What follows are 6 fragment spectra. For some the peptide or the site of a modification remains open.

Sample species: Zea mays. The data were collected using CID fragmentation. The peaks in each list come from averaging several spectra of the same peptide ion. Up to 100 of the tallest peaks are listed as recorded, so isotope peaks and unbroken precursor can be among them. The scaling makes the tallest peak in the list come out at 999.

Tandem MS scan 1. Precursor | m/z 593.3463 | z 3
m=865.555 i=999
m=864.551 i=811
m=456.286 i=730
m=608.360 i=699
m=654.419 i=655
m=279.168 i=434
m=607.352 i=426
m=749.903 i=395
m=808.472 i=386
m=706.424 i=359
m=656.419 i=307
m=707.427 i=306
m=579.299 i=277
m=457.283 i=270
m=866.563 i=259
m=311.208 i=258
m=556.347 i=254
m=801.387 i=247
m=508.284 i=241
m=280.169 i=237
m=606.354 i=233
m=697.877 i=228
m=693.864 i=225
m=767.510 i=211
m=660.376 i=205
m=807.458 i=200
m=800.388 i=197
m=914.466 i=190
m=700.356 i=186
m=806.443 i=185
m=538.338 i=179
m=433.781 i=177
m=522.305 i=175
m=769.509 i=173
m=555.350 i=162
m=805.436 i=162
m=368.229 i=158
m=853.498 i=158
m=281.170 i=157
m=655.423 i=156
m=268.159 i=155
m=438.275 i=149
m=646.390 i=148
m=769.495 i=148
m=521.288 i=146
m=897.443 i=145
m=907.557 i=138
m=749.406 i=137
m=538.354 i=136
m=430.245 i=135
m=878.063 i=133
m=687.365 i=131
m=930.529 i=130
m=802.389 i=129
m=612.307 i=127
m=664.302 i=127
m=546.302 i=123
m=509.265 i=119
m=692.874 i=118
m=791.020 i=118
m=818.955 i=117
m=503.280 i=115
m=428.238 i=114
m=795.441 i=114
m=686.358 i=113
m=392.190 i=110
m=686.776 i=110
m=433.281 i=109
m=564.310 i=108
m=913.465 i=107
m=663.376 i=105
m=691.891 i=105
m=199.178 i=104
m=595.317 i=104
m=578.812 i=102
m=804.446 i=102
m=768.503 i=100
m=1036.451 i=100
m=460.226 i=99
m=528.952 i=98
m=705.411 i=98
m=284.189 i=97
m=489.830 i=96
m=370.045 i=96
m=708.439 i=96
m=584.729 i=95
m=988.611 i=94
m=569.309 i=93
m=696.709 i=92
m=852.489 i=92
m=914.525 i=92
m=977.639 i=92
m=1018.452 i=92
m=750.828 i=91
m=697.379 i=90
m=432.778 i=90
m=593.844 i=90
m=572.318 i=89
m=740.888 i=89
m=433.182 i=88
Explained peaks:
864.55,y8+
456.29,y4+
654.42,y6+
457.28,y4+ iso1
801.39,b7+
767.51,y7+
660.38,y12++
914.47,b8+
538.34,y5-NH3+
555.35,y5+
655.42,y6+ iso1
438.28,y4-H2O+
897.44,b8-NH3+
802.39,b7+ iso1
768.50,y7+ iso1
708.44,y13-NH3++
977.64,y9+
432.78,y8++
572.32,b5+
Ranked matches:
1. VN(+0.98)MILDNLPLVVPLAR	70%
2. VNMILDN(+0.98)LPLVVPLAR	30%
The doubt is over which residue is modified.

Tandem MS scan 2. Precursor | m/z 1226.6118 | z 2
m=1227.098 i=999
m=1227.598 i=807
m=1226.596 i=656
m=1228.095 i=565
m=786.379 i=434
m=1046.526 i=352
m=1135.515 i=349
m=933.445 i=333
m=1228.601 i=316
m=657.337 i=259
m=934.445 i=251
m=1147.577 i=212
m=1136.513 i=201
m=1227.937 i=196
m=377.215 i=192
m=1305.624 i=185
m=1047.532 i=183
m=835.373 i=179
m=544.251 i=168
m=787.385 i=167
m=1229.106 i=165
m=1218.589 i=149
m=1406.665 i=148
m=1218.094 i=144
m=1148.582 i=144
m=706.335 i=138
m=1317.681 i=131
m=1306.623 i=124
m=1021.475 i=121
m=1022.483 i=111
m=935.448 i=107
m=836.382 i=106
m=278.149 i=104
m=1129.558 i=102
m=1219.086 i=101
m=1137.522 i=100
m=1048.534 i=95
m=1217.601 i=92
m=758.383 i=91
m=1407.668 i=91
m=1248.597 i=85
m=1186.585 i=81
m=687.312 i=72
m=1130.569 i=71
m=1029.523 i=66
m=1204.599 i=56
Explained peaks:
1227.10,prec++ iso1
1227.60,prec++ iso2
1226.60,prec++
1228.10,prec++ iso3
786.38,b7+
1046.53,b9+
1135.52,y10+
933.45,b8+
657.34,b6+
934.45,b8+ iso1
1147.58,b10+
1136.51,y10+ iso1
377.22,y3+
1305.62,y12+
1047.53,b9+ iso1
835.37,y7+
544.25,b5+
787.39,b7+ iso1
1218.59,prec-H2O++ iso2
1406.67,y13+
1218.09,prec-H2O++ iso1
1148.58,b10+ iso1
706.34,y6+
1317.68,b12+
1306.62,y12+ iso1
1021.48,y9+
1022.48,y9+ iso1
935.45,b8+ iso2
836.38,y7+ iso1
278.15,y2+
1129.56,b10-H2O+
1219.09,prec-H2O++ iso3
1137.52,y10+ iso2
1048.53,b9+ iso2
1217.60,prec-H2O++
758.38,a7+
1407.67,y13+ iso1
1248.60,y11+
1186.59,b11-H2O+
1130.57,b10-H2O+ iso1
1204.60,b11+
Ranked matches:
1. VSEVELEFLTGINSVEDDVVMK	99%
Modified residues: none | Theoretical neutral mass: 2451.2091 Da | Cleavages seen: 13 of 21 | Order taken from the database: V1-E5, S14-V15, D17-V19, M21-K22

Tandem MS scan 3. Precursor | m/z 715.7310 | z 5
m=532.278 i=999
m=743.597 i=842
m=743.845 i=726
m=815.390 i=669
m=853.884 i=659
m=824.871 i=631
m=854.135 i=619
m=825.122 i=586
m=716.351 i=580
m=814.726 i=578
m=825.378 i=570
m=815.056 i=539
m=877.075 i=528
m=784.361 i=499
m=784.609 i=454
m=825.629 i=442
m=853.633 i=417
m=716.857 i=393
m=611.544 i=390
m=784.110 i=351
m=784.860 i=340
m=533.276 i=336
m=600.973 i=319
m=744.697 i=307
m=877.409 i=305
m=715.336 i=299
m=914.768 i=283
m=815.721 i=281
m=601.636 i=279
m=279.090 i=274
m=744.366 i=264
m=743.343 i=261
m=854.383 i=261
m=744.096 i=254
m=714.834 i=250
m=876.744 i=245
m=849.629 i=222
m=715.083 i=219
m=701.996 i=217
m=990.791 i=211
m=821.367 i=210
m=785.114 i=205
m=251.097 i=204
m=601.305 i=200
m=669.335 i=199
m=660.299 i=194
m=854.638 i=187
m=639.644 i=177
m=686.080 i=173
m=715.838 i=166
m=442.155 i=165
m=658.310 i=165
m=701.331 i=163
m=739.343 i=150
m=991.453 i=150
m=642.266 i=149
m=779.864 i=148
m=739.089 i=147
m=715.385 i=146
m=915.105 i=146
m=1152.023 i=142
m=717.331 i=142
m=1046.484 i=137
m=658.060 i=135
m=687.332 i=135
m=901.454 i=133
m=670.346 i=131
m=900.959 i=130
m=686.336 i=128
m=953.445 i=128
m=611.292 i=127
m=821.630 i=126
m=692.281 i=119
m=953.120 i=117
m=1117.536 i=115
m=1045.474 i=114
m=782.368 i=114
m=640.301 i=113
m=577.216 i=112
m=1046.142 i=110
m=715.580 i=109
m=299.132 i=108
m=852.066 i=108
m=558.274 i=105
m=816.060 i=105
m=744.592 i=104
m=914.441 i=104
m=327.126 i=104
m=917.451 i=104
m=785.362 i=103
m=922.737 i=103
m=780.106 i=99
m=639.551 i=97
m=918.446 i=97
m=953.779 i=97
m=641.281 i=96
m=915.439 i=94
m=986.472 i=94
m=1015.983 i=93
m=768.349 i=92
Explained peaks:
532.28,y4+
815.39,y22+++ iso2
814.73,y22+++
815.06,y22+++ iso1
877.08,y24+++ iso1
533.28,y4+ iso1
600.97,y16+++
877.41,y24+++ iso2
914.77,y25+++ iso1
815.72,y22+++ iso3
601.64,y16+++ iso2
279.09,b2+
876.74,y24+++
990.79,y27+++
251.10,a2+
601.31,y16+++ iso1
669.34,y5+
442.16,b3+
701.33,y19+++
642.27,int(PDKGED)
915.11,y25+++ iso2
901.45,y16++ iso1
670.35,y5+ iso1
900.96,y16++
782.37,y21+++
914.44,y25+++
915.44,y25+++ iso3
Ranked matches:
1. YDYYNDLGEPDKGEDHARPVLGGSQEHPYPR	90%
Modified residues: none | Theoretical neutral mass: 3573.6185 Da | Cleavages seen: 11 of 30 | Order taken from the database: Y1-D2, N5-D6, G8-E9, D11-K12, G13-D15, H16-E26, P28-R31

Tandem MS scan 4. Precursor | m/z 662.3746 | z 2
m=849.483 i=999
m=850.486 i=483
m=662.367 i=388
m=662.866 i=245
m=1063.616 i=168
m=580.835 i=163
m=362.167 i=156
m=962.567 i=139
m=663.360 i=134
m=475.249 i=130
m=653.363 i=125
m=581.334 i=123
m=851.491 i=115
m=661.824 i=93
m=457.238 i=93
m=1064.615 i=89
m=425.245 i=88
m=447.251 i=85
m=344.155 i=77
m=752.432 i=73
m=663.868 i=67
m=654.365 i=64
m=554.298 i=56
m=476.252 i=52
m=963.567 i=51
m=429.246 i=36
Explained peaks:
849.48,y7+
850.49,y7+ iso1
662.37,prec++
662.87,prec++ iso1
1063.62,y9+
580.84,y10++
362.17,b3+
962.57,y8+
663.36,prec++ iso2
475.25,b4+
653.36,y5+
581.33,y10++ iso1
851.49,y7+ iso2
457.24,b4-H2O+
1064.62,y9+ iso1
447.25,a4+
344.16,b3-H2O+
752.43,y6+
663.87,prec++ iso3
654.37,y5+ iso1
554.30,y4+
476.25,b4+ iso1
963.57,y8+ iso1
Ranked matches:
1. YPTLPVVELHR	99%
Modified residues: none | Theoretical neutral mass: 1322.7347 Da | Cleavages seen: 7 of 10 | Order taken from the database: E8-R11

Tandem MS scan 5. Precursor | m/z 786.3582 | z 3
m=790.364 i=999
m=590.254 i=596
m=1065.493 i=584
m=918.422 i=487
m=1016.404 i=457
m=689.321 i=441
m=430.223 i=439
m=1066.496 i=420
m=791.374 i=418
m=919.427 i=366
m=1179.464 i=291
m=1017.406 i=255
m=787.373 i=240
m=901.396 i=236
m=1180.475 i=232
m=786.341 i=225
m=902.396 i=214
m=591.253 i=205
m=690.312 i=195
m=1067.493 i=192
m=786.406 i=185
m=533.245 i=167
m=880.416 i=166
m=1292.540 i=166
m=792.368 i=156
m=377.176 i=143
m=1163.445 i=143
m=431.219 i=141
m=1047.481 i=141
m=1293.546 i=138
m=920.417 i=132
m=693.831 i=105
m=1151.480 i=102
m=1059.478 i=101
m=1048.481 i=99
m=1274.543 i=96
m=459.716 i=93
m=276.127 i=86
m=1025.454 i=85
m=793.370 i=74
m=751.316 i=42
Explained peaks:
790.36,y7+
590.25,y5+
1065.49,y9+
918.42,y8+
1016.40,b9+
689.32,y6+
430.22,y4+
1066.50,y9+ iso1
791.37,y7+ iso1
919.43,y8+ iso1
1179.46,b10+
1017.41,b9+ iso1
1180.48,b10+ iso1
786.34,prec+++
591.25,y5+ iso1
1067.49,y9+ iso2
533.25,y9++
1292.54,b11+
792.37,y7+ iso2
377.18,int(FQT)
431.22,y4+ iso1
1047.48,y9-H2O+
1293.55,b11+ iso1
920.42,y8+ iso2
1151.48,a10+
1048.48,y9-H2O+ iso1
1274.54,b11-H2O+
459.72,y8++
276.13,int(FQ)
793.37,y7+ iso3
Ranked matches:
1. VNLNDTEDDYIFQTVC(+57.02)PGEK	90%
Modified residues: carbamidomethylation on C16 | Theoretical neutral mass: 2356.0529 Da | Cleavages seen: 8 of 19 | Order taken from the database: V1-D9, P17-K20

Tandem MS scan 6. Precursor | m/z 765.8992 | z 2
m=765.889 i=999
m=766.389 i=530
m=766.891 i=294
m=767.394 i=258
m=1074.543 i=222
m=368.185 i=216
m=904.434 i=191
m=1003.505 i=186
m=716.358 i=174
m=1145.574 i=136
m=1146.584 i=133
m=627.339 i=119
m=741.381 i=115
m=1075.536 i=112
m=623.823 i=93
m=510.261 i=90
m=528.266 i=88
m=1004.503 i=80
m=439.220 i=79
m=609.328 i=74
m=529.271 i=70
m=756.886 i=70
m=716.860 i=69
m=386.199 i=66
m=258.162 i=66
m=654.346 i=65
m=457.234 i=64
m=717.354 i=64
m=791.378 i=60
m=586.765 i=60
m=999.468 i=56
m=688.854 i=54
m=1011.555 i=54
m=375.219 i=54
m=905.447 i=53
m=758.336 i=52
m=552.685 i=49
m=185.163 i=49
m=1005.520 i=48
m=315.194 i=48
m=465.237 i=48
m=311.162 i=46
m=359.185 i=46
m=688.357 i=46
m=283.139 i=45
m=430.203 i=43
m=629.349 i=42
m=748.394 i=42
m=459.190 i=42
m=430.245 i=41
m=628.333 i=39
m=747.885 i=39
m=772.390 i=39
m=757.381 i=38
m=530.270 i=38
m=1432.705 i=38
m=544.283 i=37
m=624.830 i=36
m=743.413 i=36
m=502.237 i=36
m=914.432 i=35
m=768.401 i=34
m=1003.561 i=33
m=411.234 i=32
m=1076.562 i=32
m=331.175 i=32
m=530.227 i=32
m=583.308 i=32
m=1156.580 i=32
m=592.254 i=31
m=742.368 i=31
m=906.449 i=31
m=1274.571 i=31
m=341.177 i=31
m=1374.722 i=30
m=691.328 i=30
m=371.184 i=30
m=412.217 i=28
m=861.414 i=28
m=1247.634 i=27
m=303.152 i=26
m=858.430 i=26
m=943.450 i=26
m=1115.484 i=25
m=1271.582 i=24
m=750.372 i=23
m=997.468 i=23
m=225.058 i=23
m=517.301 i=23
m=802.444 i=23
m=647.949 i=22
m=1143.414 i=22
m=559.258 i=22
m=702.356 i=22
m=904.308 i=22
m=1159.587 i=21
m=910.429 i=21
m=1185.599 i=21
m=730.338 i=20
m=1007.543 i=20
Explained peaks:
765.89,prec++
766.39,prec++ iso1
766.89,prec++ iso2
767.39,prec++ iso3
1074.54,y10+
368.19,b5-H2O+
904.43,y8+
1003.51,y9+
716.36,y15++
1145.57,y11+
1146.58,y11+ iso1
627.34,b8+
741.38,y7+
1075.54,y10+ iso1
623.82,y12++
510.26,b7-H2O+
528.27,b7+
1004.50,y9+ iso1
439.22,b6-H2O+
609.33,b8-H2O+
756.89,prec-H2O++
716.86,y15++ iso1
386.20,b5+
654.35,y6+
457.23,b6+
717.35,y15++ iso2
375.22,y3+
905.45,y8+ iso1
1005.52,y9+ iso2
459.19,int(YSHA)
628.33,b8+ iso1
772.39,b9-H2O+
757.38,prec-H2O++ iso1
1156.58,b13+
906.45,y8+ iso2
371.18,int(AADL)
1271.58,b14+
517.30,y5+
Ranked matches:
1. VGGATAAVYSHAADLK	99%
Modified residues: none | Theoretical neutral mass: 1529.7838 Da | Cleavages seen: 11 of 15 | Order taken from the database: G2-A4, L15-K16